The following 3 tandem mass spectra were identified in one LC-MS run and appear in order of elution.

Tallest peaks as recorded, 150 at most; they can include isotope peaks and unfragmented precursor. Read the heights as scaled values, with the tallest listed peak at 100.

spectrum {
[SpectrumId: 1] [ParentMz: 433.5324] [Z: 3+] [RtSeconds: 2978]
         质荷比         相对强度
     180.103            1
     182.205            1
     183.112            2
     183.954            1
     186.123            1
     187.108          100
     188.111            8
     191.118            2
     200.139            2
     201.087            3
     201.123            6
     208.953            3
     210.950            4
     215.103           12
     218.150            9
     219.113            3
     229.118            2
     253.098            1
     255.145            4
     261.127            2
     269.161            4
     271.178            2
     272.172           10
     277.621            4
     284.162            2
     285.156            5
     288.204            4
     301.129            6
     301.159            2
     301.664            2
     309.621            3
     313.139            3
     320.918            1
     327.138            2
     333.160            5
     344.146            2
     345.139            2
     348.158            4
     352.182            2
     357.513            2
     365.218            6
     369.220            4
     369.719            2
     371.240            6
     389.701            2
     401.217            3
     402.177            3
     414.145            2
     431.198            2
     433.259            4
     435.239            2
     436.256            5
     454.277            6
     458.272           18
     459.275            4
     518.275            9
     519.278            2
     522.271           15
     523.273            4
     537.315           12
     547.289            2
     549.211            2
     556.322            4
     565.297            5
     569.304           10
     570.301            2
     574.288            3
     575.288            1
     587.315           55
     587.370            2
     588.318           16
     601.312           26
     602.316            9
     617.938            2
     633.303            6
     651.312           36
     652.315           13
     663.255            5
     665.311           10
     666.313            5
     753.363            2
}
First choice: YHTM(+15.99)NAEAFAK 90%
Modifications: oxidation on M4
Taxon: Chlorobaculum tepidum
Fragment matches:
- 183.11: y3^2
- 200.14: y2-18
- 201.12: y2-17
- 218.15: y2
- 301.13: b2
- 365.22: y3
- 402.18: b3
- 436.26: y4
- 547.29: y5-18
- 549.21: b4
- 565.30: y5
- 663.26: b5
Probably mixed in: DVESM(+15.99)IR (2+), giving b2 215.10, y2 288.20, b3 344.15, y3 435.24, y4 522.27, y5 651.31

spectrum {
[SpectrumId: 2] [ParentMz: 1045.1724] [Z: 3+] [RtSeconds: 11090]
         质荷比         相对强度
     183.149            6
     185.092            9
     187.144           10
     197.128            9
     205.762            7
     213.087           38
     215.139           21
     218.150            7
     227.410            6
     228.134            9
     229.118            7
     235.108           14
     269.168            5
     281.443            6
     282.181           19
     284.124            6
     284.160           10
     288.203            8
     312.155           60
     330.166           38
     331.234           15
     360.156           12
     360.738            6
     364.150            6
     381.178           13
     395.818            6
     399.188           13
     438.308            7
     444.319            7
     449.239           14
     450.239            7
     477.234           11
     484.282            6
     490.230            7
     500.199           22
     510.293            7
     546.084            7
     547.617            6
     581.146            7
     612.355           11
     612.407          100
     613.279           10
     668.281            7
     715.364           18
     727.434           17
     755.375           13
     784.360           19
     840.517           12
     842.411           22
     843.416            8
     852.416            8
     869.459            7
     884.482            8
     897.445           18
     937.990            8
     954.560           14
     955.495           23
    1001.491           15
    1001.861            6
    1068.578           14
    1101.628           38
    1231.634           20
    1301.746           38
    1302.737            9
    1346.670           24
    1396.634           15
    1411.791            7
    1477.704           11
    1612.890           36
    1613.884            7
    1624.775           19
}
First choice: LPDGSWQLPSAEDIFMDYLLSENHSIR 90%
Modifications: none
Taxon: Chlorobaculum tepidum
Fragment matches:
- 183.15: a2
- 288.20: y2
- 312.16: internal-LSE-18
- 330.17: internal-LSE
- 500.20: internal-PSAED
- 613.28: internal-PSAEDI
- 755.38: y6
- 784.36: b7
- 842.41: y7
- 843.42: y7 M+1
- 897.45: b8
- 955.50: y8
- 1068.58: y9
- 1231.63: y10
- 1346.67: y11
- 1396.63: b13
- 1477.70: y12
- 1624.78: y13

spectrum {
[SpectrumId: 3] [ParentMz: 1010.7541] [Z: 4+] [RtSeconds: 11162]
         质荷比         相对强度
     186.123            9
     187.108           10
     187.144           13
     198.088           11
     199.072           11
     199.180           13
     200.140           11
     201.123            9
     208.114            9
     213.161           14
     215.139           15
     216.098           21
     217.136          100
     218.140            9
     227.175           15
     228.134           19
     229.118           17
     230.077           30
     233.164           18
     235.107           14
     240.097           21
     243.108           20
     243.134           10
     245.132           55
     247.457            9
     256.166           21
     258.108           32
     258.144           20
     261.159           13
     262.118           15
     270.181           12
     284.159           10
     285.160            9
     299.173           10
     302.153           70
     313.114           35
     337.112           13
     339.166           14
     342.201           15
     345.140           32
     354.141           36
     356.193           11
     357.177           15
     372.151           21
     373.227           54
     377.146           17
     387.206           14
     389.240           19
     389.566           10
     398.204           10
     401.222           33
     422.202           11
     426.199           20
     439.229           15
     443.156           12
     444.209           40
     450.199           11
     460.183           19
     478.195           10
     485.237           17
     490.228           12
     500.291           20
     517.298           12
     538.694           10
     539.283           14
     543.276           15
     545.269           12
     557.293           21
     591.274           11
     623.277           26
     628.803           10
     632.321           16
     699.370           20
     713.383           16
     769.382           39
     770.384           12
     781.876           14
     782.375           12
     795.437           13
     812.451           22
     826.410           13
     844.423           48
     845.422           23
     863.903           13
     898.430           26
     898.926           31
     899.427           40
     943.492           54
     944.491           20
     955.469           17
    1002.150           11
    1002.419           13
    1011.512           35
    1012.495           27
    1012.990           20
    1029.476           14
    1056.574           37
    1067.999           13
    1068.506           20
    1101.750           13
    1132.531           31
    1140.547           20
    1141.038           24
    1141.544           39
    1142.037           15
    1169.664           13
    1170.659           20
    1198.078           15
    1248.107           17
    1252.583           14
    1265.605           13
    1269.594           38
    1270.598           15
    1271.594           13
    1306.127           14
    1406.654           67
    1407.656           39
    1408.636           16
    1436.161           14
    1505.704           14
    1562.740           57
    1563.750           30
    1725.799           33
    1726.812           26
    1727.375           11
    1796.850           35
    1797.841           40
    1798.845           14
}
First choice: MIGVVSQEVILFNDTIEQNIAYGVHEEIEHDQIEK 99%
Modifications: none
Taxon: Chlorobaculum tepidum
Fragment matches:
- 187.11: internal-VS
- 187.14: internal-TI-28
- 198.09: internal-SQ-18
- 199.18: internal-IL-28
- 200.14: internal-NI-28
- 201.12: internal-EV-28
- 213.16: internal-VI
- 215.14: internal-TI
- 216.10: internal-SQ
- 217.14: a2
- 218.14: a2 M+1
- 227.18: internal-IL
- 228.13: internal-NI
- 229.12: internal-EV
- 230.08: internal-ND
- 233.16: internal-LF-28
- 235.11: internal-AY
- 240.10: internal-QE-18
- 243.11: internal-QN
- 243.13: internal-IE
- 245.13: b2
- 256.17: internal-GVV
- 258.11: internal-QE
- 258.14: y2-18
- 261.16: internal-LF
- 262.12: internal-FN
- 270.18: internal-IGV
- 299.17: internal-NIA
- 302.15: b3
- 339.17: internal-QEV-18
- 342.20: internal-EVI
- 345.14: internal-SQE
- 354.14: internal-EQN-18
- 356.19: internal-QNI
- 357.18: internal-QEV
- 372.15: internal-EQN
- 373.23: a4
- 377.15: internal-FND
- 389.24: y3
- 401.22: b4
- 444.21: internal-VSQE
- 478.20: internal-FNDT
- 485.24: internal-IEQN
- 490.23: internal-LFND
- 500.29: b5
- 517.30: y4
- 632.32: y5
- 769.38: y6
- 770.38: y6 M+1
- 781.88: y13^2
- 782.38: y13^2 M+1
- 826.41: b8-18
- 844.42: b8
- 845.42: b8 M+1
- 898.43: y7
- 943.49: b9
- 944.49: b9 M+1
- 955.47: y16^2
- 1012.50: y17^2
- 1012.99: y17^2 M+1
- 1056.57: b10
- 1068.00: y18-17^2
- 1068.51: y18-17^2 M+1
- 1132.53: y19-17^2
- 1140.55: y9
- 1169.66: b11
- 1248.11: y21^2
- 1252.58: y10-17
- 1269.59: y10
- 1270.60: y10 M+1
- 1271.59: y10 M+2
- 1406.65: y11
- 1407.66: y11 M+1
- 1436.16: y24^2
- 1505.70: y12
- 1562.74: y13
- 1563.75: y13 M+1
- 1725.80: y14
- 1726.81: y14 M+1
- 1796.85: y15
- 1797.84: y15 M+1
- 1798.85: y15 M+2

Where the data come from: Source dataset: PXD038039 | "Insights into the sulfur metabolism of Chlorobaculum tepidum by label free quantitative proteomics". The sample under study is from Chlorobaculum tepidum TLS. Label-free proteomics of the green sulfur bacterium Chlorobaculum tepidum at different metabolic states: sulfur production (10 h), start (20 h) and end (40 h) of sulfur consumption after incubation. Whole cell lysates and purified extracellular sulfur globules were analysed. Sample details: material: whole cell lysate; time: 20 hours post incubation. The proteins were cleaved with trypsin. The peptide ions were fragmented by HCD.